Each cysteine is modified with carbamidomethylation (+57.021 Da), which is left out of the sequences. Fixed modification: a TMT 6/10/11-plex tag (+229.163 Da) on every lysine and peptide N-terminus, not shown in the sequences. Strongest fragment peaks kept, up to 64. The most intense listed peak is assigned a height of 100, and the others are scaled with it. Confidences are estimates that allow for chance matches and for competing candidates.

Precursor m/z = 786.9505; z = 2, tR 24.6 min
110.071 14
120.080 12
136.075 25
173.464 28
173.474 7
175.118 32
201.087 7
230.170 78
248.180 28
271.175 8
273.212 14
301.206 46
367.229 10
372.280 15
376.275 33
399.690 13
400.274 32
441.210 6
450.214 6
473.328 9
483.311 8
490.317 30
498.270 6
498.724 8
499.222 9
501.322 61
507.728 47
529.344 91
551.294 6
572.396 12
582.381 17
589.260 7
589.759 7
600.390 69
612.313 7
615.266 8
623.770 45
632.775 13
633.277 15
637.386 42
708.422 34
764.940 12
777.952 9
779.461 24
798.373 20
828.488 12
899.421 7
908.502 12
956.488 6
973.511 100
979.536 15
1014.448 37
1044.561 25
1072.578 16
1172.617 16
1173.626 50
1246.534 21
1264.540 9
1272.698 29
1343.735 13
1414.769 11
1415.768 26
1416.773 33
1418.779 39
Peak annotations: 175.118 is y1; 230.170 is whole tag; 271.175 is y2-17; 273.212 is a1; 301.206 is b1; 372.280 is a2; 400.274 is b2; 473.328 is a3; 483.311 is b3-18; 501.322 is b3; 529.344 is y5; 572.396 is a4; 582.381 is b4-18; 600.390 is b4; 777.952 is prec-18^2; 828.488 is b6; 956.488 is y9-17; 973.511 is y9; 1044.561 is b8; 1072.578 is y10; 1172.617 is b10; 1173.626 is y11; 1272.698 is y12
What it could be: {"AVTVPMTDGAILR": "99%"}
Calculated mass: 1571.8908 Da
Precursor mass error: -2.8 ppm
Share of listed intensity explained: 50%
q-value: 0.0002
Taxon: Chaetomium thermophilum
Order not fixed by the main ion series: P5-M6, T7-D8, G9-A10
Probable co-eluting peptide: HMNADTDYSIAEAAFNK [z=3] - 376.275 is y1; 490.317 is y2; 498.270 is b2; 612.313 is b3; 637.386 is y3; 708.422 is y4; 779.461 is y5; 798.373 is b5; 899.421 is b6; 908.502 is y6; 979.536 is y7; 1014.448 is b7; 1264.540 is b9

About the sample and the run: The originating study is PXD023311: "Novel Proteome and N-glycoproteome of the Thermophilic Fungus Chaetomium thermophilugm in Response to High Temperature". The origin of the sample is Thermochaetoides thermophila. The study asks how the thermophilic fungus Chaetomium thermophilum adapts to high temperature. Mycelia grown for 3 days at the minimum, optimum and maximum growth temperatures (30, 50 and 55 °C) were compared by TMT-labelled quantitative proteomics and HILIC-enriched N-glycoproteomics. Recorded for this sample: strain: CGMCC 3.17990; material: mycelium; medium: CCM medium; time: 3 days growth; temperature: 30, 50 and 55 °C mixed in one TMT set; fraction: 14. Peptides were generated by digestion with trypsin. Instrument and fragmentation method: Q Exactive Plus, HCD.